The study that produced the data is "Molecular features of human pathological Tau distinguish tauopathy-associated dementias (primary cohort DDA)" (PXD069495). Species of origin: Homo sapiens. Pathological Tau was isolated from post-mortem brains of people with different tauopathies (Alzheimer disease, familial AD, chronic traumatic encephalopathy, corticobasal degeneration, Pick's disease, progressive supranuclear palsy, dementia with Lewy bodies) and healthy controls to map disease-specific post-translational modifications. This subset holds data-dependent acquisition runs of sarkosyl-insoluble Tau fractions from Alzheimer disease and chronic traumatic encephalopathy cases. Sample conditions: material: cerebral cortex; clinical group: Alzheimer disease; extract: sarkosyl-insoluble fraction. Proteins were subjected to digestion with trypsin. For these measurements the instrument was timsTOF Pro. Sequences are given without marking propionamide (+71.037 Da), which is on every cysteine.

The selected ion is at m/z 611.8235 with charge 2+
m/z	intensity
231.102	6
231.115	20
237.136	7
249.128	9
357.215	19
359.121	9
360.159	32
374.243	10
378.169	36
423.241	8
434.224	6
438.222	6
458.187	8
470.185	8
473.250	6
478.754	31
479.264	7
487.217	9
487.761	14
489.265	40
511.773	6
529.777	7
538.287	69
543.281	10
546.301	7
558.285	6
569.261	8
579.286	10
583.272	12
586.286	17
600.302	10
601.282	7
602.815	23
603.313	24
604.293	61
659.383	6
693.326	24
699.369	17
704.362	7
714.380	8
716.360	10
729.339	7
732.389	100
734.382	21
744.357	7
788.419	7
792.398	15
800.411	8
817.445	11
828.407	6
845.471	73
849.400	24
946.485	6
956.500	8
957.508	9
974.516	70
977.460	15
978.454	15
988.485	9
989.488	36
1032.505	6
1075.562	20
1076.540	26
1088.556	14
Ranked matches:
- FTELKDDQVK (99%)
Molecular formula: C54H87N13O19; Precursor error: +6.8 ppm; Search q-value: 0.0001; Species: Homo sapiens; Residues the ladder does not order: none
Peaks accounted for: 732.389 is y6 | 845.471 is y7 | 974.516 is y8 | 538.287 is y9^2 | 604.293 is y5 | 489.265 is y4 | 378.169 is b3 | 360.159 is b3-18 | 478.754 is y8-18^2 | 1076.540 is b9 | 849.400 is b7 | 603.313 is prec-17^2 | 602.815 is prec-18^2 | 734.382 is b6 | 231.115 is b2-18 | 1075.562 is y9 | 357.215 is y3-17 | 586.286 is y5-18 | 977.460 is b8 | 487.761 is y8^2 | 716.360 is b6-18 | 374.243 is y3 | 359.121 is int DDQ | 957.508 is y8-18 13C | 487.217 is int KDDQ | 956.500 is y8-18 | 714.380 is y6-18 | 458.187 is int DDQV | 423.241 is y7^2 | 529.777 is y9-17^2